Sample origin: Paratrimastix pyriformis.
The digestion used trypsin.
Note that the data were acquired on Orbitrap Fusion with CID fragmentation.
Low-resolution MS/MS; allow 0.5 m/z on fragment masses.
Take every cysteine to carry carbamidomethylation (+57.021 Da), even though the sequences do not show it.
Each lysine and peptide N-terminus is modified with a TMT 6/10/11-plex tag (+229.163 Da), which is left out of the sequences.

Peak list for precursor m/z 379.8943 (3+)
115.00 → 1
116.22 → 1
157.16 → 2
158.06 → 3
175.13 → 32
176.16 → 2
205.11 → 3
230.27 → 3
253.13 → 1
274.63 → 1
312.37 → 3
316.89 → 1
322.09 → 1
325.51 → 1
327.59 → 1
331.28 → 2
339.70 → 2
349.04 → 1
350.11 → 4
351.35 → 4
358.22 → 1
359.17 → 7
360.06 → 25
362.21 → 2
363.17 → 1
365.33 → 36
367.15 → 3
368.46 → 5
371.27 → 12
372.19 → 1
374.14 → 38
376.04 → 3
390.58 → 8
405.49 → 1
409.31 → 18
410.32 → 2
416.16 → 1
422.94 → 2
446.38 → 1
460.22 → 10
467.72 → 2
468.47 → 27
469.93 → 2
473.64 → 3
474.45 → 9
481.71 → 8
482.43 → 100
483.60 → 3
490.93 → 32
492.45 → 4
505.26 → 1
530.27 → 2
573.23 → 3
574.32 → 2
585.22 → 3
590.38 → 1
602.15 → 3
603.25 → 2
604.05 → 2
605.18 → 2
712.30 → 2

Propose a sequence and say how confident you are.
ETLRPHR
Assignment confidence: very strong

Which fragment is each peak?
175.13 [y1 +R], 409.31 [y3 +PH], 205.11 [y3++], 359.17 [b1 +E], 460.22 [b2 +T], 573.23 [b3 +L], 365.33 [b4++ +R], 482.43 [b6++ +PH], 158.06 [y1-NH3], 374.14 [prec-H2O+++], 410.32 [y3 M+1], 574.32 [b3 M+1]